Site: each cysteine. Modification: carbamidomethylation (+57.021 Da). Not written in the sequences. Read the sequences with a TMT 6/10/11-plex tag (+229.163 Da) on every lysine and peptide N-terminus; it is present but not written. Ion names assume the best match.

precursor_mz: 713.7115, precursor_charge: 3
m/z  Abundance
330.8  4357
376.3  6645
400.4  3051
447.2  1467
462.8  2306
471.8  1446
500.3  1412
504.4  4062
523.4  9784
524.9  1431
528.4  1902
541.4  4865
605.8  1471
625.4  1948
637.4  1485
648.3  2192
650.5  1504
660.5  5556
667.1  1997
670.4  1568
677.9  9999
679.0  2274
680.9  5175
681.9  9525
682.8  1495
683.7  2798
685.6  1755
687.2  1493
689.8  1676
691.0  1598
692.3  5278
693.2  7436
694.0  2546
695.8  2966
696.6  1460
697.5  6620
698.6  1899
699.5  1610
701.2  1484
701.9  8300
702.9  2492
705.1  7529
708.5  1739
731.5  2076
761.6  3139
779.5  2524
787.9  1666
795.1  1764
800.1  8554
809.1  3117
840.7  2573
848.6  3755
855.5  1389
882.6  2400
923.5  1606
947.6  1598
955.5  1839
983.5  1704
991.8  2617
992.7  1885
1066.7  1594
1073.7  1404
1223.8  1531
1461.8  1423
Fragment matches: 330.8 (y3++); 376.3 (y1); 471.8 (b8-H2O++); 523.4 (y2); 541.4 (b3); 637.4 (b11-H2O++); 660.5 (y3); 680.9 (b12-H2O++); 685.6 (b5); 689.8 (b12++); 731.5 (b13-H2O++); 761.6 (y4); 800.1 (y13++); 809.1 (b14++); 848.6 (y5); 882.6 (b15++); 1066.7 (y7); 1073.7 (b9); 1461.8 (b13-H2O)
Peptide: PVDGSSSTLSMSTHFK
Assignment confidence: 99%
Mods: only the fixed ones | Elemental formula: C87[13C]8H153N21[15N]2O30S | Theoretical neutral mass: 2138.1083 Da | Precursor mass error: +2.0 ppm | Bond coverage: 8 of 15 | Protein: Serine/threonine-protein kinase ATR (ATR, Q13535) | Protein's organism: Homo sapiens | Neutral mass: 2138.113 Da

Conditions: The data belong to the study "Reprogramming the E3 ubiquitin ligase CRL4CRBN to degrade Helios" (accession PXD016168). Taxonomy: Homo sapiens. The sample: run type: fraction series; strain: Jurkat; material: cells; health: T-cell acute lymphoblastic leukemia cell line; time: 4 hours; tmt channels: vehicle (DMSO) x3, ALV1 1 µM, ALV2 1 µM; fraction: 19. Digestion protease: trypsin. Mass spectrometer Orbitrap Fusion Lumos, fragmentation CID. Fragment m/z values are accurate only to about 0.5.